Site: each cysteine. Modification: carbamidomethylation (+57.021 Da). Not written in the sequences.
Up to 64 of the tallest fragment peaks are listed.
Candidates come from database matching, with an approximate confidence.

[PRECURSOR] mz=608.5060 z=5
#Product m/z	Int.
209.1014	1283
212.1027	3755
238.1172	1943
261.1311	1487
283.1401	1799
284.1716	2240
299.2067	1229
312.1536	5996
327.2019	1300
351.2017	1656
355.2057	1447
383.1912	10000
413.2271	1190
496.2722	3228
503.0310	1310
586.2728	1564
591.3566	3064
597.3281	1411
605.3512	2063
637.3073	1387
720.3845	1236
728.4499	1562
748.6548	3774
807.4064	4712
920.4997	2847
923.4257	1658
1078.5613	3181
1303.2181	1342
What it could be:
  (+26)-VADALTNAVAHVDDM(ox)PNALSALSDLHAHK (very low, 35%)
  other (moderate, 65%)
Precursor neutral mass: 3037.494 Da
Matched peaks:
- y2+, 284.1716
- y3+, 355.2057
- y5+, 605.3512
- y6+, 720.3845
- y7+, 807.4064
- y8+, 920.4997
- y10+, 1078.5613
- b3+, 312.1536
- b4+, 383.1912
- b5+, 496.2722
- b6+, 597.3281
- AH internal, 209.1014
- PN internal, 212.1027
- PNA internal, 283.1401

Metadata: The peptides come from proteins digested with trypsin. Note that the data were acquired on Q Exactive HF with HCD fragmentation.